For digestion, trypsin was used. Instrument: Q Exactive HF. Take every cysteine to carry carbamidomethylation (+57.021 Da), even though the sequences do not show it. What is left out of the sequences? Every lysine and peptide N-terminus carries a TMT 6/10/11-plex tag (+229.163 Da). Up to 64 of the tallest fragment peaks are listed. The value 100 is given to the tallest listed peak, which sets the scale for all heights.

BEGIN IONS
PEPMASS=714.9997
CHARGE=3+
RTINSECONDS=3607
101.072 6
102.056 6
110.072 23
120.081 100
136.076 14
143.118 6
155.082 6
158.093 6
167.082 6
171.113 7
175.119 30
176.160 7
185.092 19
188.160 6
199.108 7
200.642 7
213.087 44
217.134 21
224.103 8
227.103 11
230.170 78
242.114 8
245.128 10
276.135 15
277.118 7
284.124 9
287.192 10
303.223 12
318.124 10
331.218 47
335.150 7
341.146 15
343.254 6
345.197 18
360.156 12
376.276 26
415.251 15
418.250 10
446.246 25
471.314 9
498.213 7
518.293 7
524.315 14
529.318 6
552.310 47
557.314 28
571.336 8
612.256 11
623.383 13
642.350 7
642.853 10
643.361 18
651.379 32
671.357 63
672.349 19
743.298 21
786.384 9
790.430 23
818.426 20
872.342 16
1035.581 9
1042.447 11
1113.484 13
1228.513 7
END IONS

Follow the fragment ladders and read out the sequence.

The precursor sits at m/z 714.9997 with charge 3+, so the neutral mass is 2141.977 Da.

y ions in order from the C-terminus, measured from water plus a proton (19.018):
y1 175.119: +156.101 = R
y2 335.150: +160.031 = C(+57.02)
y3 498.213: +163.063 = Y
y4 612.256: +114.043 = N
y5 743.298: +131.042 = M
y6 872.342: +129.044 = E
y8 1042.447: +170.105 = tentatively A + V, or G + L/I, order unknown
y9 1113.484: +71.037 = A
y10 1228.513: +115.029 = D
Step from the last y ion to MH+: 914.47 = unidentified residues

b ions, from the N-terminus, starting at a proton (1.007):
b1 331.218: +330.211 = T with the terminal +229.16
b3 557.314: +226.096 = tentatively E + P, order unknown
b4 671.357: +114.043 = N
b5 818.426: +147.069 = F

Between the cleavages of b 818.426 and y 1228.513, by the precursor mass: 97.05 = P

Together the steps give T[226.096 Da]NFPDA[170.105 Da]EMNYCR, with each open stretch written as its mass.

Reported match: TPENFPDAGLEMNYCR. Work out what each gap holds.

Gap 226.096 -> PE (226.095)
Gap 170.105 -> GL (170.106)
Its calculated mass is 2141.971 Da, and the precursor gives 2141.977.

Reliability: almost certain, 99%
Annotation:
immonium E	102.06
immonium F	120.08
immonium Y	136.08
y1-NH3+	158.09
y1+	175.12
intact tag	230.17
int. PDA	284.12
a1+	303.22
y2-NH3+	318.12
b1+	331.22
y2+	335.15
int. PEN	341.15
int. FPD	360.16
y3+	498.21
a3+	529.32
b3+	557.31
y4+	612.26
a4+	643.36
b4+	671.36
y5+	743.30
a5+	790.43
b5+	818.43
y6+	872.34
y8+	1042.45
y9+	1113.48
y10+	1228.51